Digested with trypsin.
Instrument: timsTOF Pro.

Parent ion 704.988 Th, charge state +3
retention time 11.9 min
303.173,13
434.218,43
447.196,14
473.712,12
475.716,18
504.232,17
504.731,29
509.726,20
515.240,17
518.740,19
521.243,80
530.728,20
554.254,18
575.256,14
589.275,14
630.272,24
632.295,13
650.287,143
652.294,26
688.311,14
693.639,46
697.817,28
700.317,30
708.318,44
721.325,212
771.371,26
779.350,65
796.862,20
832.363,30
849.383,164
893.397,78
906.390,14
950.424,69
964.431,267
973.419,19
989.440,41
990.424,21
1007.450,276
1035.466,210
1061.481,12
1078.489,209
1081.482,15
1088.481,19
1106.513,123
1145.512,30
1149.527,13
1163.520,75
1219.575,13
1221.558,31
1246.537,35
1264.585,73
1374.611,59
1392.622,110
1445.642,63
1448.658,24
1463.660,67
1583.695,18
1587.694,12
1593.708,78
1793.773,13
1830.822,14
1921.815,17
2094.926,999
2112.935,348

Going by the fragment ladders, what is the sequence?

With m/z 704.988 and charge 3+, the precursor has a neutral mass of 2111.942 Da.

Beginning at water plus a proton (19.018), read the y ions from the C-terminus:
y2 303.173: +284.155 = possibly Q + R
y3 434.218: +131.045 = M
y4 521.243: +87.025 = S
y5 650.287: +129.044 = E
y6 721.325: +71.038 = A
y7 849.383: +128.058 = Q
y8 950.424: +101.041 = T
y9 1007.450: +57.026 = G
y10 1078.489: +71.039 = A
y11 1149.527: +71.038 = A
Difference between MH+ and the last y ion: 963.42 = a gap of unknown composition

From the N-terminus, the b series, with one proton (1.007) as its origin:
b 708.318: +707.311 = a gap of unknown composition
b 779.350: +71.032 = A
b 893.397: +114.047 = a mass that would fit N, or G + G
b 964.431: +71.034 = A
b 1035.466: +71.035 = A
b 1106.513: +71.047 = A
b 1163.520: +57.007 = G
b 1264.585: +101.065 = T

Together the steps give [707.311 Da]A[114.047 Da]AAAGTQAESM[284.155 Da], with each open stretch written as its mass.

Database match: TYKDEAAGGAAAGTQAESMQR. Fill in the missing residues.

Gap 707.311 -> TYKDEA (707.313)
Gap 114.047 -> GG (114.043)
Gap 284.155 -> QR (284.160)
The whole peptide comes to 2111.954 Da, against 2111.942 measured.

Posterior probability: 99%
What each peak is: y2 303.173, y3 434.218, b9²⁺ 447.196, b10-H2O²⁺ 473.712, y8²⁺ 475.716, y9²⁺ 504.232, b11-NH3²⁺ 509.726, y4 521.243, y11²⁺ 575.256, y5 650.287, b15-NH3²⁺ 688.311, b6 708.318, y6 721.325, b7 779.350, b17²⁺ 796.862, y7-NH3 832.363, y7 849.383, b9 893.397, y8 950.424, b10 964.431, y9-H2O 989.440, y9-NH3 990.424, y9 1007.450, b11 1035.466, y10-NH3 1061.481, y10 1078.489, b12-H2O 1088.481, b12 1106.513, b13-H2O 1145.512, y11 1149.527, b13 1163.520, b14-H2O 1246.537, b14 1264.585, b15-H2O 1374.611, b15 1392.622, b16-H2O 1445.642, b16 1463.660, y17-H2O 1587.694, b19-NH3 1793.773, y19-H2O 1830.822, b20-NH3 1921.815, prec 2112.935